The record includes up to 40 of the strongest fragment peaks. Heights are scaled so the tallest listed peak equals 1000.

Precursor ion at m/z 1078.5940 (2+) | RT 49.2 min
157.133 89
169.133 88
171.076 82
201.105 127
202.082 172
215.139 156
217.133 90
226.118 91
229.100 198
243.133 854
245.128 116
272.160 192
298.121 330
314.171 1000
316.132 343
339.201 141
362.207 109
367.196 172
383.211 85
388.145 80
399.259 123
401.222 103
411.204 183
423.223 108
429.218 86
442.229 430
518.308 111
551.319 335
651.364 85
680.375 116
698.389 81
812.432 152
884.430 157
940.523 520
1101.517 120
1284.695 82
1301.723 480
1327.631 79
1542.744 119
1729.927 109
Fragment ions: 362.21 = y3+ +PFV, 1301.72 = y11+, 651.36 = y11++, 1729.93 = y15+, 243.13 = b2+ +LE, 314.17 = b3+ +A, 1284.70 = y11-NH3+, 215.14 = a2+, 298.12 = int(PMS-H2O), 316.13 = int(PMS), 423.22 = int(PPEV), 429.22 = int(IPMS), 518.31 = int(KFNK), 551.32 = int(PPEVK), 698.39 = int(PPEVKF)
Candidate peptides:
- LEAIPMSIPPEVKFNKPFV, probability 90%
Modified residues: none | Calculated monoisotopic mass: 2155.1751 Da | Precursor error: -0.8 ppm | Explained intensity: 53% | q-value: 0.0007 | From protein: Alpha-1-antitrypsin (SERPINA1, P01009) | Taxon: Homo sapiens

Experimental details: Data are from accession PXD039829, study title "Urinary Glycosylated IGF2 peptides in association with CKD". In terms of species, the sample is from Homo sapiens. Recorded for this sample: material: urine; method: CE-MS/MS, Orbitrap Velos, positive mode, HCD. Protease: none.